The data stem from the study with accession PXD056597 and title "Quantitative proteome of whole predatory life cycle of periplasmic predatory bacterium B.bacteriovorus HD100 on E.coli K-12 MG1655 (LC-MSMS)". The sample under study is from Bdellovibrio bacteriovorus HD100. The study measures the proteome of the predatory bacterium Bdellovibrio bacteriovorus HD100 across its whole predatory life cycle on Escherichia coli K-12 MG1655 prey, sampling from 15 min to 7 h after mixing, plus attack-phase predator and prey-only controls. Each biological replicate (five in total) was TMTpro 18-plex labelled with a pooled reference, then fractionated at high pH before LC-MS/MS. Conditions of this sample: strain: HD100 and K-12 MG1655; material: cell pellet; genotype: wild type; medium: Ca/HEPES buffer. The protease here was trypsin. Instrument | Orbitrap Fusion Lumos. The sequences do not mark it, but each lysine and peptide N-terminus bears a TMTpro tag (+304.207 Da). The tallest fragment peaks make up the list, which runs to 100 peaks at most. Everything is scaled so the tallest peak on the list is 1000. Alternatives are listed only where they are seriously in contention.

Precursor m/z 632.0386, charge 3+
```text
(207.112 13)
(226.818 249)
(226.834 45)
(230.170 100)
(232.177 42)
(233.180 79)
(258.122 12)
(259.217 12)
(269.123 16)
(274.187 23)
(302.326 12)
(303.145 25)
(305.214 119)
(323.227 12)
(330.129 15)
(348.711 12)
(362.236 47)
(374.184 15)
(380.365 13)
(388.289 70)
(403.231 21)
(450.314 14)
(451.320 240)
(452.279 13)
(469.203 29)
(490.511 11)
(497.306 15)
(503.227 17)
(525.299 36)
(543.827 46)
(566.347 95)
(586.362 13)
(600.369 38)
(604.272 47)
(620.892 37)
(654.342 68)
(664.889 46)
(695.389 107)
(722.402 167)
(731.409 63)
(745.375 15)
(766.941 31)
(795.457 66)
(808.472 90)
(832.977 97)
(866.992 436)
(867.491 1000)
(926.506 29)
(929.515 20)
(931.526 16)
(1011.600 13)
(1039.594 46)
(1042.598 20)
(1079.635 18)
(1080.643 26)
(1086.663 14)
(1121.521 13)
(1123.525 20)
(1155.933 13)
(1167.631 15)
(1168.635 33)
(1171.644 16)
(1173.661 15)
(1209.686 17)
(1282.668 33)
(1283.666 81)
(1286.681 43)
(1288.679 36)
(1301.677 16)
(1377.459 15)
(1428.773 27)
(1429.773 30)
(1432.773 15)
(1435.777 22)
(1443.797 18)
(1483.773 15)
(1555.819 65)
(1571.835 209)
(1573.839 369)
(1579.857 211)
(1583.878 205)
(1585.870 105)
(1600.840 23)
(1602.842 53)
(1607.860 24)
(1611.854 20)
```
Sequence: GYEKLEDK - high, 99%
Calculated mass: 1893.1029 Da; Mass error: -4.7 ppm; Matched intensity: 21%; Bond coverage: 7 of 7; Protein: UDP-N-acetylglucosamine 1-carboxyvinyltransferase (murA, Q6MRK7); Position in protein: 395-402; Protein's organism: Bdellovibrio bacteriovorus; Observed mass: 1893.094 Da
Ion assignments: 451.320 y1, 566.347 y2, 695.389 y3, 808.472 y4, 620.892 y5++, 766.941 y7++, 362.236 b1, 525.299 b2, 654.342 b3, 543.827 b4++, 600.369 b5++, 664.889 b6++, 1443.797 b7, 722.402 b7++, 497.306 a2, 305.214 whole tag